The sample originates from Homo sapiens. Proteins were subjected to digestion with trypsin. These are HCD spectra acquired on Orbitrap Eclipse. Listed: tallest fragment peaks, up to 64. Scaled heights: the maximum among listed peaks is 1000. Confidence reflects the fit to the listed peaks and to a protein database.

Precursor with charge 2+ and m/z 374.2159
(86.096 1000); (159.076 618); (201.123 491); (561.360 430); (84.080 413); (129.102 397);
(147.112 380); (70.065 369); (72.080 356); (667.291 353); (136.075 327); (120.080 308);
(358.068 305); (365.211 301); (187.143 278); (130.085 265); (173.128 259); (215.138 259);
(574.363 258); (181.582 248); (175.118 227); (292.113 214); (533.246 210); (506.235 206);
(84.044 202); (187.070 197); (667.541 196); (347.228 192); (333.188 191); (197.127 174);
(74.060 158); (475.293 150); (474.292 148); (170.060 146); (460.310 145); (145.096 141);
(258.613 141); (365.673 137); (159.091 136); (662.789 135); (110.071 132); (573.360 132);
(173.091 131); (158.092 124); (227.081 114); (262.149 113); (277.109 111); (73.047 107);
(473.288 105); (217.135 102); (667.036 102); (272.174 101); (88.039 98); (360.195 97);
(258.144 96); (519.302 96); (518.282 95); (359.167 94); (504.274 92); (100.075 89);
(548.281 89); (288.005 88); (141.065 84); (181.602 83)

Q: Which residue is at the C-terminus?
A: Lysine (K)

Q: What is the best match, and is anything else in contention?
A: EGTISIK (85%)

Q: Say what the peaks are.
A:
147.112 y1
347.228 y3
460.310 y4
561.360 y5
187.070 b2
129.102 y1-H2O
130.085 y1-NH3
272.174 y5-H2O²⁺
159.076 a2
365.211 parent-H2O²⁺
74.060 imm. T
84.044 imm. E-H2O
84.080 imm. K-NH3
86.096 imm. L/I

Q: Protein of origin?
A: Titin (TTN, Q8WZ42), residues 20992 to 20998.

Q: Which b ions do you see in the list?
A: b2.

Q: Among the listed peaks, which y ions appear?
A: y1, y3, y4 and y5.